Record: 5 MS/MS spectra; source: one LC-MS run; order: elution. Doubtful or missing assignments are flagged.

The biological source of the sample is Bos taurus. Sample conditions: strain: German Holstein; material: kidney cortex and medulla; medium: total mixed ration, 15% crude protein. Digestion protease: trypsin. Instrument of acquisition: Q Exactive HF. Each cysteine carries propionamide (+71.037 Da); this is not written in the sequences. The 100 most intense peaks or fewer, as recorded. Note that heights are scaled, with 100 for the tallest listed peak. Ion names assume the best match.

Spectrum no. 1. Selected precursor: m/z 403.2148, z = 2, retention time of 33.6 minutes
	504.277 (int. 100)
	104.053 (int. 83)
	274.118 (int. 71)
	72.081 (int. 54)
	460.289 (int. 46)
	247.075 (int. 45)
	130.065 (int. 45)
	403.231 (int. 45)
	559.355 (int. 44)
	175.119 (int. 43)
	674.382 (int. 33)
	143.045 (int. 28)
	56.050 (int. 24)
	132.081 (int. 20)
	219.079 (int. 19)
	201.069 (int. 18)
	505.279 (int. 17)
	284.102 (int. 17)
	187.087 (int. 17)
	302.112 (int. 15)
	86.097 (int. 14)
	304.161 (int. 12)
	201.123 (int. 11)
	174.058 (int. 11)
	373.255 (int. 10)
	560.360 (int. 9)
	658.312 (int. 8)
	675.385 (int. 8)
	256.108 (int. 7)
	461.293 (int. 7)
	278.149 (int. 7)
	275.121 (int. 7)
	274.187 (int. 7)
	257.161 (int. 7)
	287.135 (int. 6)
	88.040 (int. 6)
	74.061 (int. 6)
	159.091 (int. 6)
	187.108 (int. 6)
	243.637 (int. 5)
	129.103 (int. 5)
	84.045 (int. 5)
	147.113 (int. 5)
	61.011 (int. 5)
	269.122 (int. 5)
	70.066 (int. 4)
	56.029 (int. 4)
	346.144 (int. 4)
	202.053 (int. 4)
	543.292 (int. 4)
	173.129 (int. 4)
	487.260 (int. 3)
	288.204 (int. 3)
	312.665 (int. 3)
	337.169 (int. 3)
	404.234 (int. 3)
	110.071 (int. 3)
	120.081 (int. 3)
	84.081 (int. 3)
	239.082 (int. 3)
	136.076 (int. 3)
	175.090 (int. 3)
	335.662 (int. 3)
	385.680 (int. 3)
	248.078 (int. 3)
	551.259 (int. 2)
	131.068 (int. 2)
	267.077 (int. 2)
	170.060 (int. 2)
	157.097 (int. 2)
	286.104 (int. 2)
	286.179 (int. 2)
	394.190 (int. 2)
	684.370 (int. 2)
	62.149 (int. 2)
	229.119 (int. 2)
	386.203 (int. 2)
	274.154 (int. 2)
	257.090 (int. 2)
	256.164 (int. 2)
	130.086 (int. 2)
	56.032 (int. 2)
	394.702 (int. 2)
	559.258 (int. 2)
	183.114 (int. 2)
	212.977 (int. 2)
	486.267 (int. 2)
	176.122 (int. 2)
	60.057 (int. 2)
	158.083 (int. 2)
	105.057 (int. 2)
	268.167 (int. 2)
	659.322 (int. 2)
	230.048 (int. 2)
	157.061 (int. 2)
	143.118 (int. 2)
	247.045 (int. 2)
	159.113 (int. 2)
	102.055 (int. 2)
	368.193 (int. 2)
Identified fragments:
104.053: M immonium
72.081: V immonium
460.289: y4
247.075: b2
559.355: y5
175.119: y1
674.382: y6
219.079: a2
373.255: y3
560.360: y5 iso1
675.385: y6 iso1
461.293: y4 iso1
274.187: y2
257.161: y2-NH3
88.040: D immonium
346.144: b3
248.078: b2 iso1
394.702: parent-NH3²⁺
176.122: y1 iso1
105.057: M immonium iso1
Rank 1: MDVSVVR
Confidence: 99%
Mods: none
Calculated monoisotopic mass: 804.4164 Da
Matched intensity: 39%
Observed mass: 804.415 Da

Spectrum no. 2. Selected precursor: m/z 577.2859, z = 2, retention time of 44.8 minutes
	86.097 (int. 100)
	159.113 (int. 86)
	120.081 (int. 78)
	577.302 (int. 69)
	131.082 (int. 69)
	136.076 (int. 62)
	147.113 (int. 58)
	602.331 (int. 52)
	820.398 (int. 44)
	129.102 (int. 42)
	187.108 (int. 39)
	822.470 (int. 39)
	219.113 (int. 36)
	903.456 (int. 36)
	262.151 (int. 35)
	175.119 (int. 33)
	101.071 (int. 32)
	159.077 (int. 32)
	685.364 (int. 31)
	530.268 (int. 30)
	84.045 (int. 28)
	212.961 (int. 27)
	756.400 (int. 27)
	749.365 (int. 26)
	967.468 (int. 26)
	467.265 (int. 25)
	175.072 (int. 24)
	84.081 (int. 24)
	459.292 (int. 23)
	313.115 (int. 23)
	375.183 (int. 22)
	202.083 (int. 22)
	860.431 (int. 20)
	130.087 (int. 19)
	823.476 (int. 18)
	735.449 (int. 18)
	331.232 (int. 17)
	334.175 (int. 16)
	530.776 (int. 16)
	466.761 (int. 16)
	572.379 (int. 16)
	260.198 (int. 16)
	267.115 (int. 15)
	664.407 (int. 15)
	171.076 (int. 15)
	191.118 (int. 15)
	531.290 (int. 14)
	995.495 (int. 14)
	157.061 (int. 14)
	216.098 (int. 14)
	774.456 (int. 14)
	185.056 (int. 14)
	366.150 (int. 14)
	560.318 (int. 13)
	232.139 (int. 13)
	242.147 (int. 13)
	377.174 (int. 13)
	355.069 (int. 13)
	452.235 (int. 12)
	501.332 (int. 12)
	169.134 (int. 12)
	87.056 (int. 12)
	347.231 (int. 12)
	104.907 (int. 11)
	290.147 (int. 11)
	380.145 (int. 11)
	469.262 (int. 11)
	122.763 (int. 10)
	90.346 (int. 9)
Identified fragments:
86.097: L/I immonium
159.113: a2
120.081: F immonium
602.331: y5
820.398: y7
187.108: b2
175.119: y1
101.071: Q immonium
685.364: y6-CH4SO
84.045: Q-NH3 immonium
756.400: y7-CH4SO
749.365: y6
967.468: y8
375.183: y6²⁺
334.175: b3
531.290: y4
366.150: FAM(+15.99) internal
290.147: y2
Rank 1: SVFAM(+15.99)ALQDR
Confidence: 99%
Mods: oxidation on M5
Calculated monoisotopic mass: 1152.5597 Da
Matched intensity: 37%
Observed mass: 1152.557 Da

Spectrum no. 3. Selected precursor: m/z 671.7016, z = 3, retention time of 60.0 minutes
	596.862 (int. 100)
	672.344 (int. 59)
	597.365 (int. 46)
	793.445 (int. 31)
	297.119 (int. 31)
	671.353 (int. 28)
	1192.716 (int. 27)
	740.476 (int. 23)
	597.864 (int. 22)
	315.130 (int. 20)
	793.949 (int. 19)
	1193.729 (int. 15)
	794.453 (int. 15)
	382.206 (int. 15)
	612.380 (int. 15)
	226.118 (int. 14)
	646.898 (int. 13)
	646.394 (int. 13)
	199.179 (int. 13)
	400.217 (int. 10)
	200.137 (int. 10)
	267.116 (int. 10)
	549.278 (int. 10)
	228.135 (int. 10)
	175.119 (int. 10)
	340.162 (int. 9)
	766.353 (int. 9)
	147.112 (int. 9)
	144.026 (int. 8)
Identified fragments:
596.862: y10²⁺
597.365: y10²⁺ iso1
793.445: y13²⁺
297.119: b3-H2O
1192.716: y10
740.476: y6
597.864: y10²⁺ iso2
315.130: b3
793.949: y13²⁺ iso1
1193.729: y10 iso1
794.453: y13²⁺ iso2
612.380: y5
226.118: PQ internal
646.898: y11²⁺ iso1
646.394: y11²⁺
228.135: NI internal
175.119: y1
340.162: PQN internal
Rank 1: EANIYMVPQNIKPVLQR
Confidence: 90%
Mods: none
Calculated monoisotopic mass: 2012.0877 Da
Matched intensity: 70%
Observed mass: 2012.083 Da

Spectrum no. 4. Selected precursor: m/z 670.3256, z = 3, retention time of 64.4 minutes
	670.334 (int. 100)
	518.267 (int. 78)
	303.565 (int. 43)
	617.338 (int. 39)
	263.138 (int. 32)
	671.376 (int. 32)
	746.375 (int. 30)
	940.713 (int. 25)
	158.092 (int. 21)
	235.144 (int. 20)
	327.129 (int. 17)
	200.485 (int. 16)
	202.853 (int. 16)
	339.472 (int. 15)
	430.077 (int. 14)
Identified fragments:
518.267: y5
617.338: y6
263.138: b2
746.375: y7
158.092: y1-NH3
235.144: a2
327.129: PND internal
Rank 1: VYLPNDTSEMLEVGANTR
Confidence: 60%
Observed mass: 2007.955 Da

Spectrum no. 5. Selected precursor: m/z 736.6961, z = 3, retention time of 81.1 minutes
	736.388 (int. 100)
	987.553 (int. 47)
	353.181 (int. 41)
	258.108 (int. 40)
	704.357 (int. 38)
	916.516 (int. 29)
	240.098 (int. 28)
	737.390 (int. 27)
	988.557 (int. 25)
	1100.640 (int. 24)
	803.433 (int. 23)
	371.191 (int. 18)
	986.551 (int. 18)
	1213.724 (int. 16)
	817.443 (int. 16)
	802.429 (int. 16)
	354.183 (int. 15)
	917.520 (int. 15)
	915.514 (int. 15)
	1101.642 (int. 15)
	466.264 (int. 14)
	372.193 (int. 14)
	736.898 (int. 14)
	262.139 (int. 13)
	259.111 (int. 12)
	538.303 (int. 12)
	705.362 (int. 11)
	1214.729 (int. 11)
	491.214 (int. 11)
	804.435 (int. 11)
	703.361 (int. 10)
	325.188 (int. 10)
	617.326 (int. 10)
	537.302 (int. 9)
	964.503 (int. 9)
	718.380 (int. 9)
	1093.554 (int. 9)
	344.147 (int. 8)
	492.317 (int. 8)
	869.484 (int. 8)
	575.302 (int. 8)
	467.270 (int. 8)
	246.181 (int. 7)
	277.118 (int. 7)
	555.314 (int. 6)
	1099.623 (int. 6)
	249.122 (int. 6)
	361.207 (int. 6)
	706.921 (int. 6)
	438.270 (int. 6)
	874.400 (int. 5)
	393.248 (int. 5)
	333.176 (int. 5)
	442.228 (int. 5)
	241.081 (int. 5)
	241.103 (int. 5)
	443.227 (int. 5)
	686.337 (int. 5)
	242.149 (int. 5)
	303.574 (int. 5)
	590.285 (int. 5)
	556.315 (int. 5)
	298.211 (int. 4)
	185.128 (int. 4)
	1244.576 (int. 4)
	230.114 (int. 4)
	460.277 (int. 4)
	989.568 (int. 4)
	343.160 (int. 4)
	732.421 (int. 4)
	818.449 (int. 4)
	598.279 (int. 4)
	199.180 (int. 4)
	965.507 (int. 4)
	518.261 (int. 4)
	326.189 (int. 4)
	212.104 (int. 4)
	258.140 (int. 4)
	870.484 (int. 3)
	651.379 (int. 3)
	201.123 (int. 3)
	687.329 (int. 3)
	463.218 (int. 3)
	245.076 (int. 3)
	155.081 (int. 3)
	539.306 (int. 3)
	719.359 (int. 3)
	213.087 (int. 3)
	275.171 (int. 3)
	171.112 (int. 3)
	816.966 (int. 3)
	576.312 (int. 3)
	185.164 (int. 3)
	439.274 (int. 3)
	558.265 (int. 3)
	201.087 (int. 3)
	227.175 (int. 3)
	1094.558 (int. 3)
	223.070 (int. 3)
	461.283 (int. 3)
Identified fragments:
704.357: y7
817.443: y8
262.139: y2
705.362: y7 iso1
617.326: y6
964.503: y9
1093.554: y10
277.118: b2
249.122: a2
874.400: b8
333.176: y3
1244.576: b11
818.449: y8 iso1
965.507: y9 iso1
518.261: b4
687.329: y7-NH3
1094.558: y10 iso1
Rank 1: EFLQSGPDLQEFISGNLADK
Confidence: 99%
Mods: none
Calculated monoisotopic mass: 2207.0746 Da
Matched intensity: 15%
Observed mass: 2207.066 Da
Looks chimeric with: EQLLALVQDVVDK, 2+, precursor 735.41. Ions: b2 258.108, y3 361.207, b3 371.191, y4 460.277, b5 555.314, y5 575.302, y6 703.361, y7 802.429, y8 915.514, y9 986.551